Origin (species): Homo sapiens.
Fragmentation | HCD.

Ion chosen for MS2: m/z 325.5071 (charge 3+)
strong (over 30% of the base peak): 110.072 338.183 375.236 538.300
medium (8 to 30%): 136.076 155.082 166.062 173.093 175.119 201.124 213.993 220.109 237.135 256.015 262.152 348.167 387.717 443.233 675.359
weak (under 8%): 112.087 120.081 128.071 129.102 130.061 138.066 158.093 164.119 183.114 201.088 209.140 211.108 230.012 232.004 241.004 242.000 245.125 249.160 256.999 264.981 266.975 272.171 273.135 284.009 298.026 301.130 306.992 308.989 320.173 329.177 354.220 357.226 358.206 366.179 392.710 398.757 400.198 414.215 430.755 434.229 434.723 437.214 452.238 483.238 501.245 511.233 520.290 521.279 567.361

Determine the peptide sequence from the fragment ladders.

Precursor m/z 325.5071, charge 3+, neutral mass 973.499 Da.

Reading the y ions from the C-terminus, with water plus a proton (19.018) as the start:
y1 175.119: +156.101 = R
y2 262.152: +87.033 = S
y3 375.236: +113.084 = L/I
y4 538.300: +163.064 = Y
y5 675.359: +137.059 = H
From the final y ion to the whole peptide (MH+): 299.15 = a gap (could be L/I + W, in either order)

b series, read from the N-terminus, beginning at a proton (1.007):
b2 201.088: +200.081 = a gap (could be A + E, in either order)
b4 437.214: +236.126 = a gap (could be H + V, in either order)

b 201.088 plus y 675.359 differs from the neutral mass plus two protons by 99.07 = V

These steps get as far as [200.081]VHYLSR, leaving the gaps open. Leu and Ile weigh the same, so both are written L.

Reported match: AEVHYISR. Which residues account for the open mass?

AE weighs 200.080, for the gap of 200.081.
Its calculated mass is 973.498 Da, and the precursor gives 973.499.

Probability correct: 99%
Ion assignments: 175.119 [y1], 262.152 [y2], 375.236 [y3], 538.300 [y4], 675.359 [y5], 338.183 [y5++], 387.717 [y6++], 452.238 [y7++], 201.088 [b2], 437.214 [b4], 158.093 [y1-NH3], 245.125 [y2-NH3], 357.226 [y3-H2O], 358.206 [y3-NH3], 520.290 [y4-H2O], 329.177 [y5-H2O++], 443.233 [y7-H2O++], 173.093 [a2], 183.114 [int. IS-H2O], 201.124 [int. IS], 209.140 [int. VH-CO], 237.135 [int. VH], 273.135 [int. HY-CO], 301.130 [int. HY], 348.167 [int. EVH-H2O], 366.179 [int. EVH], 400.198 [int. VHY], 414.215 [int. HYI], 501.245 [int. HYIS], 110.072 [immonium H], 112.087 [immonium R-NH3], 136.076 [immonium Y]